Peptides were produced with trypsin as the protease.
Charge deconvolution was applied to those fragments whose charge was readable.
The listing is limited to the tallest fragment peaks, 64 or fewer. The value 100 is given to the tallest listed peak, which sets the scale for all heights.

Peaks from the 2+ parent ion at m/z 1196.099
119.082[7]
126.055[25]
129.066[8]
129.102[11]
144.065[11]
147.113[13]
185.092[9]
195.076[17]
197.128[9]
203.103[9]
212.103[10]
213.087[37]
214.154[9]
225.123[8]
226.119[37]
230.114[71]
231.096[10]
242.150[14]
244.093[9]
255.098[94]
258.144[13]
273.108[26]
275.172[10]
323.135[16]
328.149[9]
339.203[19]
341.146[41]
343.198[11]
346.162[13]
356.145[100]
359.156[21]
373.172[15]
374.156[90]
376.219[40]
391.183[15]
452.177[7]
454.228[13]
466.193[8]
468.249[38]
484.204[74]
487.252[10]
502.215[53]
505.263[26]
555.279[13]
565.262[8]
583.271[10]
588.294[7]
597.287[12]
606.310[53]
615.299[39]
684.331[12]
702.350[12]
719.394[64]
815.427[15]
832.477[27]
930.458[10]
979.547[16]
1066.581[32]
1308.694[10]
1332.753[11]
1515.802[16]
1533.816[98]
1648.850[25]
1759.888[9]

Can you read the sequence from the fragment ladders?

The precursor appears at m/z 1196.099 with charge 2+; its neutral mass is 2390.183 Da.

y-ion series, C-terminus onward, starting at 19.018 (water plus a proton):
y1 147.113: +128.095 = K
y2 275.172: +128.059 = Q
y3 376.219: +101.047 = T
y4 505.263: +129.044 = E
y5 606.310: +101.047 = T
y6 719.394: +113.084 = L/I
y7 832.477: +113.083 = L/I
y8 979.547: +147.070 = F
y9 1066.581: +87.034 = S
y11 1308.694: +242.113 = a gap consistent with E + L/I, or N + Q
y13 1533.816: +225.122 = a gap consistent with P + Q
y14 1648.850: +115.034 = D
How far from the last y ion to MH+? 742.34 = a stretch that the mass alone does not identify

b ions read from the N-terminal end; the starting point is a proton (1.007):
b1 144.065: +143.058 = T with the terminal +42.01
b2 273.108: +129.043 = E
b3 374.156: +101.048 = T
b4 502.215: +128.059 = Q
b5 615.299: +113.084 = L/I

The complement of y 1648.850 lies 128.05 from b 615.299: Q

These steps get as far as [Acetyl]-TETQLQD{225.122}{242.113}SFLLTETQK, leaving the gaps open. Mass does not tell L from I, so L stands for either.

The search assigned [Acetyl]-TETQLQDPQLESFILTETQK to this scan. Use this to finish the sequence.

Gap 225.122 -> PQ (225.111)
Gap 242.113 -> LE (242.127)
The whole peptide comes to 2390.185 Da, against 2390.183 measured.

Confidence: 99%
Ions assigned: 129.102: y1-H2O, 144.065: b1, 147.113: y1, 185.092: int. DP-CO, 203.103: int. ET-CO, 212.103: int. TQ-H2O, 213.087: int. DP, 214.154: int. QL-CO, 226.119: int. PQ, 230.114: int. TQ, 231.096: int. ET, 242.150: int. QL, 244.093: int. QD, 255.098: b2-H2O, 258.144: y2-NH3, 273.108: b2, 275.172: y2, 339.203: int. PQL, 341.146: int. QDP, 343.198: int. TQL, 346.162: a3, 356.145: b3-H2O, 359.156: int. ETQ, 374.156: b3, 376.219: y3, 454.228: int. LQDP, 468.249: int. PQLE, 484.204: b4-H2O, 487.252: y4-H2O, 502.215: b4, 505.263: y4, 555.279: int. PQLES, 588.294: y5-H2O, 597.287: b5-H2O, 606.310: y5, 615.299: b5, 702.350: int. PQLESF, 719.394: y6, 832.477: y7, 979.547: y8, 1066.581: y9, 1308.694: y11, 1515.802: y13-H2O, 1533.816: y13, 1648.850: y14, 1759.888: y15-NH3